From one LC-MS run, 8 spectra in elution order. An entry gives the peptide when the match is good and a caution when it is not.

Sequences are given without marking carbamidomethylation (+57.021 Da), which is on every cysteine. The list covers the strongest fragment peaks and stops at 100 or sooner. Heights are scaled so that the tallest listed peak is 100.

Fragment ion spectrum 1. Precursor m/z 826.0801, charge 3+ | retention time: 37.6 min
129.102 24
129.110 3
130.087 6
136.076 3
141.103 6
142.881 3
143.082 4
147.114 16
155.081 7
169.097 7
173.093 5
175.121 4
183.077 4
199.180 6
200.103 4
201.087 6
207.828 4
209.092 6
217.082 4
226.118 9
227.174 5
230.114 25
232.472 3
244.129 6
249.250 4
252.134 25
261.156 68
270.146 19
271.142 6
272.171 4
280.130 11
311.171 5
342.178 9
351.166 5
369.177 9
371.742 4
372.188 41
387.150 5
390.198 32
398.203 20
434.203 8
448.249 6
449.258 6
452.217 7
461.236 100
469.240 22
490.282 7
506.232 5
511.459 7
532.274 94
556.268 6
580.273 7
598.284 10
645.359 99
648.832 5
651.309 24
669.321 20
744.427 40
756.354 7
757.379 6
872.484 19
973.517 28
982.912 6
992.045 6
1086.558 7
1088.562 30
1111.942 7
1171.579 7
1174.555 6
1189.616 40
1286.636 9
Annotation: y1+ at 147.11, y2+ at 261.16, y3+ at 390.20, y4+ at 461.24, y5+ at 532.27, y6+ at 645.36, y7+ at 744.43, y8+ at 872.48, y10+ at 1088.56, y11+ at 1189.62, b2+ at 201.09, b4+ at 369.18, b6+ at 598.28, b7+ at 669.32, b8+ at 756.35, b13+ at 1286.64, y1-H2O+ at 129.10, y1-NH3+ at 130.09, y2-NH3+ at 244.13, y3-H2O+ at 372.19, b2-H2O+ at 183.08, b3-H2O+ at 280.13, b4-H2O+ at 351.17, b5-H2O+ at 452.22, b6-H2O+ at 580.27, b7-H2O+ at 651.31, a2+ at 173.09, a3+ at 270.15, int. AP-CO at 141.10, int. AA at 143.08, int. AP at 169.10, int. QA at 200.10, int. TD at 217.08, int. TQ at 230.11, int. PATQ at 398.20, int. PATQA at 469.24
Match: EAPATQASSTTQLTDTQVLAAENK at M+1
Estimated probability: 0.90

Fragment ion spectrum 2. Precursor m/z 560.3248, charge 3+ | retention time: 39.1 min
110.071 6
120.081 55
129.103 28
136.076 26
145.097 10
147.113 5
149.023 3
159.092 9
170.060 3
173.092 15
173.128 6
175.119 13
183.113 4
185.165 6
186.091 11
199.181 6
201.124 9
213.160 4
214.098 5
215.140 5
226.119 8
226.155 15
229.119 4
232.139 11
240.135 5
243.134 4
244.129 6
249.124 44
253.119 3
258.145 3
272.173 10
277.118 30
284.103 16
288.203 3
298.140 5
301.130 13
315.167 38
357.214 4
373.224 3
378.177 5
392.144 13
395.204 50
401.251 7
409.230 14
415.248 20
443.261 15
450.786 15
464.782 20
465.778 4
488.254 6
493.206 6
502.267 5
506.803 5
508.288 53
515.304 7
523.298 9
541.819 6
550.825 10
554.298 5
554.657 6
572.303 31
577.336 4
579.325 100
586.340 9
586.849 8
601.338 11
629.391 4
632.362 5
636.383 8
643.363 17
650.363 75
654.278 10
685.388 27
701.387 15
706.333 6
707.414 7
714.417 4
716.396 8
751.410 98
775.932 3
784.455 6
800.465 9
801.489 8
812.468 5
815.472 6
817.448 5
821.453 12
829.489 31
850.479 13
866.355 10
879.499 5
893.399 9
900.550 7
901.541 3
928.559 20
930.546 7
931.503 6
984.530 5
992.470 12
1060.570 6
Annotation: y1+ at 175.12, y2+ at 232.14, y3+ at 395.20, y4+ at 508.29, y5+ at 579.33, y6+ at 650.36, y7+ at 751.41, y8+ at 850.48, y15++ at 775.93, b8+ at 829.49, b8++ at 415.25, b9+ at 928.56, b9++ at 464.78, b10++ at 515.30, b11++ at 550.83, b12++ at 586.34, y3-NH3+ at 378.18, b8-NH3+ at 812.47, b11-H2O++ at 541.82, b12-H2O++ at 577.34, a8+ at 801.49, int. TA-CO at 145.10, int. TA at 173.09, int. LS-CO at 173.13, int. LS-H2O at 183.11, int. LV-CO at 185.17, int. LS at 201.12, int. LV at 213.16, int. TAA-H2O at 226.12, int. SGL-H2O at 240.14, int. TAA at 244.13, int. SGL at 258.15, int. SGLV at 357.21, imm. Y at 136.08
Match: KSRLSSGLVTAALYGR
Estimated probability: 0.99

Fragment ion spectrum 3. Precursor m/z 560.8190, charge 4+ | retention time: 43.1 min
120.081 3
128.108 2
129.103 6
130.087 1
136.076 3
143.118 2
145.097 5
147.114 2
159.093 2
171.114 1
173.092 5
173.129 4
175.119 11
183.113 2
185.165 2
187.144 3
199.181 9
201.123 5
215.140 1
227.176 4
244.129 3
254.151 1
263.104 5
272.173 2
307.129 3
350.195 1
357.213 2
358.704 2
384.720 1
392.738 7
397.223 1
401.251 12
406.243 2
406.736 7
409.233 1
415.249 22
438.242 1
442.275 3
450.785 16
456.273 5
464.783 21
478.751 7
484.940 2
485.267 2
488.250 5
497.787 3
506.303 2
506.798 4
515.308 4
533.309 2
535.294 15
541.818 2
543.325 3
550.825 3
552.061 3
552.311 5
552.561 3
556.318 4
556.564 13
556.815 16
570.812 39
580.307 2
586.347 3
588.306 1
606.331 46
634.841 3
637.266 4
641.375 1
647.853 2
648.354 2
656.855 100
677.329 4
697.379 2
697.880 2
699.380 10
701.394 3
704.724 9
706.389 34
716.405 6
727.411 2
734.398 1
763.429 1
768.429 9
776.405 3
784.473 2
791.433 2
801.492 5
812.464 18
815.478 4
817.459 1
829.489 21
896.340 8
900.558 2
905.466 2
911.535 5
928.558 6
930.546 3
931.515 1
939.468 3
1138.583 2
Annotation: y1+ at 175.12, y4+ at 580.31, y6++ at 397.22, y7++ at 478.75, y8++ at 535.29, y9++ at 570.81, y10++ at 606.33, y11++ at 656.86, y11+++ at 438.24, y12++ at 706.39, y19+++ at 704.72, b7+ at 716.41, b7++ at 358.70, b8+ at 829.49, b8++ at 415.25, b9+ at 928.56, b9++ at 464.78, b10++ at 515.31, b11++ at 550.83, b12++ at 586.35, y6-NH3+ at 776.41, y7-NH3+ at 939.47, y11-H2O++ at 647.85, y12-H2O++ at 697.38, y12-NH3++ at 697.88, b6-H2O+ at 641.38, b7-NH3+ at 699.38, b7-NH3++ at 350.20, b8-NH3+ at 812.46, b8-H2O++ at 406.24, b8-NH3++ at 406.74, b9-NH3+ at 911.54, b9-NH3++ at 456.27, b10-H2O++ at 506.30, b10-NH3++ at 506.80, b11-H2O++ at 541.82, a8+ at 801.49, a9+ at 900.56, precursor-H2O++++ at 556.32, precursor-NH3++++ at 556.56, int. GL-CO at 143.12, int. TA-CO at 145.10, int. GL at 171.11, int. TA at 173.09, int. LS-CO at 173.13, int. LS-H2O at 183.11, int. LS at 201.12, int. TAA at 244.13, int. SGLV at 357.21, imm. Y at 136.08, precursor-NH3++++ 13C at 556.82, y11-H2O++ 13C at 648.35
Match: KSRLSSGLVTAALYGRLYER
Estimated probability: 0.99

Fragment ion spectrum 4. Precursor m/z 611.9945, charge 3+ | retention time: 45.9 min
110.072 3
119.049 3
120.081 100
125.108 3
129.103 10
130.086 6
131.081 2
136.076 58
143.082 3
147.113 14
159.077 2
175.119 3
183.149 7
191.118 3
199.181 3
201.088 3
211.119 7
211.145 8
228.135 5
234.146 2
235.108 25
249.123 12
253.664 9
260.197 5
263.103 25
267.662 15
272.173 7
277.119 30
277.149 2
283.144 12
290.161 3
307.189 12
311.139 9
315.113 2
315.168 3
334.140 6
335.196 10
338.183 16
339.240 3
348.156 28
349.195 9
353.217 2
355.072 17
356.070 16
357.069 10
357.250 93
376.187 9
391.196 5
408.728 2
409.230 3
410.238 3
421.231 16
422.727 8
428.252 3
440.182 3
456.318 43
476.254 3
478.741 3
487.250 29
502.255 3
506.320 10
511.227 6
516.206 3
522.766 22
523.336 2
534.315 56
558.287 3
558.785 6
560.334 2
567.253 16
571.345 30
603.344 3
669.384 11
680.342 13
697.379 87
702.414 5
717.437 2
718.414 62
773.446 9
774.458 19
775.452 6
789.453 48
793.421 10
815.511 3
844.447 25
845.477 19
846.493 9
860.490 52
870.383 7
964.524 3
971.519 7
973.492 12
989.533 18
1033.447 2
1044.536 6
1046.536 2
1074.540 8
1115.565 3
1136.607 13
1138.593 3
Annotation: y1+ at 147.11, y2+ at 260.20, y3+ at 357.25, y4+ at 456.32, y5+ at 571.35, y6+ at 718.41, y7+ at 789.45, y8+ at 860.49, y9+ at 989.53, y10+ at 1136.61, y1-H2O+ at 129.10, y1-NH3+ at 130.09, y3-H2O+ at 339.24, y9-H2O+ at 971.52, b2-H2O+ at 290.16, b7-H2O++ at 478.74, int. AA at 143.08, int. PL-CO at 183.15, int. EA at 201.09, int. PL at 211.15, int. NL at 228.14, int. FD-CO at 235.11, int. FE-CO at 249.12, int. FD at 263.10, int. FE at 277.12, int. YF-CO at 283.14, int. YF at 311.14, int. AFD at 334.14, int. FEA at 348.16, int. NLY at 391.20, int. YFE at 440.18, imm. H at 110.07, imm. F at 120.08, imm. Y at 136.08
Match: [Acetyl]-KHNLYFEAAFDVPLK
Estimated probability: 0.90

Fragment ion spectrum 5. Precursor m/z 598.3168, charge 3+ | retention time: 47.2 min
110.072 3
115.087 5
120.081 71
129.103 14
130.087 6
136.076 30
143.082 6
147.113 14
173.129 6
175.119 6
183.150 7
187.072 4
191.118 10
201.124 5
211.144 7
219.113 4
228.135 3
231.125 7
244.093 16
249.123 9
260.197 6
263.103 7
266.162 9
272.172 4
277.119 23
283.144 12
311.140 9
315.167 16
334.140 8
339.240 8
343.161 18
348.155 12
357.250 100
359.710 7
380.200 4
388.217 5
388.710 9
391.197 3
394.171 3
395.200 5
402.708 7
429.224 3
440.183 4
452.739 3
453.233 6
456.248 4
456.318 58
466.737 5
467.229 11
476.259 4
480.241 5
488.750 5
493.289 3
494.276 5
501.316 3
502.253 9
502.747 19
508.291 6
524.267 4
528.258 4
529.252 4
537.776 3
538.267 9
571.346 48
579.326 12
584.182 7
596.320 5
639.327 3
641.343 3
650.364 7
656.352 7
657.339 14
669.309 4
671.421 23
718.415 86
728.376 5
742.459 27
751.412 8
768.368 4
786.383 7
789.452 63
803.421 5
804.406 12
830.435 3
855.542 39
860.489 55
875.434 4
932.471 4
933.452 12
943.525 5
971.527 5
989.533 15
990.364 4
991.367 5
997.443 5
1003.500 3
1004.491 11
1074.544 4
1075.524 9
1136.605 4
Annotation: y1+ at 147.11, y2+ at 260.20, y3+ at 357.25, y4+ at 456.32, y5+ at 571.35, y6+ at 718.42, y6++ at 359.71, y7+ at 789.45, y8+ at 860.49, y9+ at 989.53, y10+ at 1136.61, b2+ at 266.16, b4+ at 494.28, b5+ at 657.34, b6+ at 804.41, b6++ at 402.71, b7+ at 933.45, b7++ at 467.23, b8+ at 1004.49, b8++ at 502.75, b9+ at 1075.52, b9++ at 538.27, b11++ at 669.31, y1-H2O+ at 129.10, y1-NH3+ at 130.09, y3-H2O+ at 339.24, y9-H2O+ at 971.53, b4-H2O+ at 476.26, b5-H2O+ at 639.33, int. AA-CO at 115.09, int. AA at 143.08, int. PL-CO at 183.15, int. AF-CO at 191.12, int. PL at 211.14, int. AF at 219.11, int. FE-CO at 249.12, int. FD at 263.10, int. FE at 277.12, int. YF-CO at 283.14, int. YF at 311.14, int. AFD at 334.14, int. FEA at 348.16, int. YFE at 440.18, imm. H at 110.07, imm. F at 120.08, imm. Y at 136.08
Match: KHN[Deamidated]LYFEAAFDVPLK
Estimated probability: 0.99

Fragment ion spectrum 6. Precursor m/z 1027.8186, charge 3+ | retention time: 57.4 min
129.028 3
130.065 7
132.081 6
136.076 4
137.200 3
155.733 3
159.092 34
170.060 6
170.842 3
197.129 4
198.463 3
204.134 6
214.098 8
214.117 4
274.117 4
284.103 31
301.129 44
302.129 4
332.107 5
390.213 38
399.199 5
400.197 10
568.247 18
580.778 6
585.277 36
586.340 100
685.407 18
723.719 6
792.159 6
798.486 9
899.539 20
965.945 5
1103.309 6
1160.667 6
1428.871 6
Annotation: y2+ at 204.13, y3+ at 390.21, y5+ at 586.34, y6+ at 685.41, y7+ at 798.49, y8+ at 899.54, b2+ at 301.13, b3+ at 400.20, b5+ at 585.28, b2-NH3+ at 284.10, b5-NH3+ at 568.25, int. VP at 197.13, int. NV at 214.12, int. NVNA at 399.20, imm. Y at 136.08, imm. W at 159.09
Match: WNVNAPPTFHSEMMYDNFTLVPVWGK at M+1
Estimated probability: 0.75
Runners-up: WNVNAPPTFHSEMMYDN[Deamidated]FTLVPVWGK, probability 0.15

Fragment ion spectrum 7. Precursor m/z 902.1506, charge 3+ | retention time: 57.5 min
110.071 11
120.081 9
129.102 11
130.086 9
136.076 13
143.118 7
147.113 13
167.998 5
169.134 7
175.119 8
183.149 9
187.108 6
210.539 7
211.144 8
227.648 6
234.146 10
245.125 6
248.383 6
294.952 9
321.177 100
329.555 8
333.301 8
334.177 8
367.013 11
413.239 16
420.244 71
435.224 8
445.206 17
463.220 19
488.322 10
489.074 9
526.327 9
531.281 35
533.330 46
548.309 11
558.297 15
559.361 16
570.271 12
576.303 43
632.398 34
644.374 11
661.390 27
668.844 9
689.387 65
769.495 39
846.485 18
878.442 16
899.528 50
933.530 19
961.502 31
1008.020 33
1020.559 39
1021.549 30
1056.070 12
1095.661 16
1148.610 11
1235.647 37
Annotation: y1+ at 147.11, y2+ at 234.15, y3+ at 321.18, y4+ at 420.24, y5+ at 533.33, y6+ at 632.40, y8+ at 846.49, y9+ at 933.53, y10+ at 1020.56, y11+ at 1148.61, y12+ at 1235.65, y20++ at 1008.02, b3+ at 334.18, b4+ at 463.22, b5+ at 576.30, b6+ at 689.39, b8+ at 899.53, b10+ at 1095.66, y1-H2O+ at 129.10, y1-NH3+ at 130.09, y21-NH3++ at 1056.07, b4-H2O+ at 445.21, b5-H2O+ at 558.30, a4+ at 435.22, a5+ at 548.31, a6+ at 661.39, int. LP-CO at 183.15, int. VS at 187.11, int. LP at 211.14, int. GIEI at 413.24, int. PVMGGQ at 570.27, imm. Y at 136.08
Match: YGIEILPLPVMGGQSQSSDVVIVSSK at M+1
Estimated probability: 0.90

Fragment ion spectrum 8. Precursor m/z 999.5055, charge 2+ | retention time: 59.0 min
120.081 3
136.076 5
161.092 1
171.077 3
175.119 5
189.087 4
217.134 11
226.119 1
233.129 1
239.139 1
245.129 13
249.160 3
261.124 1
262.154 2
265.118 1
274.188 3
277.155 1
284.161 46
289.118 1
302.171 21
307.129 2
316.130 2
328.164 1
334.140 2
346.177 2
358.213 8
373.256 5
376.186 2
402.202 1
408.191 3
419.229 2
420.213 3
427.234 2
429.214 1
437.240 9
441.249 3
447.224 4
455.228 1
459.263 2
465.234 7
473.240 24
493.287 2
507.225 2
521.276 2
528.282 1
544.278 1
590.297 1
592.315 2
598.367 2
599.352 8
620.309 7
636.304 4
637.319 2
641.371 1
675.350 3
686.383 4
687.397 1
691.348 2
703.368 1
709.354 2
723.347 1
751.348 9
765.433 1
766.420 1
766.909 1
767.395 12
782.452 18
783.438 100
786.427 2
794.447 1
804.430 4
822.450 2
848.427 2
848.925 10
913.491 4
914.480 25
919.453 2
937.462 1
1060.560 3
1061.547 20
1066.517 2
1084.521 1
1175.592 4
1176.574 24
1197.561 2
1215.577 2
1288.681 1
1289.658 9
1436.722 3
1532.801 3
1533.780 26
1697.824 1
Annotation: y1+ at 175.12, y2+ at 274.19, y3+ at 373.26, y5+ at 599.35, y6+ at 686.38, y7+ at 783.44, y8+ at 914.48, y9+ at 1061.55, y10+ at 1176.57, y11+ at 1289.66, y12+ at 1436.72, y13+ at 1533.78, y13++ at 767.40, y14++ at 848.93, b2+ at 189.09, b3+ at 302.17, b4+ at 465.23, b6+ at 709.35, b8+ at 937.46, b10+ at 1215.58, y7-H2O+ at 765.43, b2-H2O+ at 171.08, b3-H2O+ at 284.16, b4-H2O+ at 447.22, b5-H2O+ at 544.28, b6-H2O+ at 691.35, b7-H2O+ at 804.43, b8-H2O+ at 919.45, b9-H2O+ at 1066.52, b10-H2O+ at 1197.56, a2+ at 161.09, a4+ at 437.24, int. PF-CO at 217.13, int. YP-CO at 233.13, int. PF at 245.13, int. IY-CO at 249.16, int. YP at 261.12, int. IY at 277.16, int. MPS at 316.13, int. PFL at 358.21, int. FLD at 376.19, int. YPF at 408.19, int. PFLD at 473.24, int. LDFM at 507.23, int. IYPF at 521.28, int. PFLDF at 620.31, int. PFLDFM at 751.35, imm. F at 120.08, imm. Y at 136.08
Match: TSIYPFLDFMPSPQ[Deamidated]VVR
Estimated probability: 0.99

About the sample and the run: Sampled organism(s): Homo sapiens. Proteolysis was carried out with trypsin. Which fragmentation method? HCD.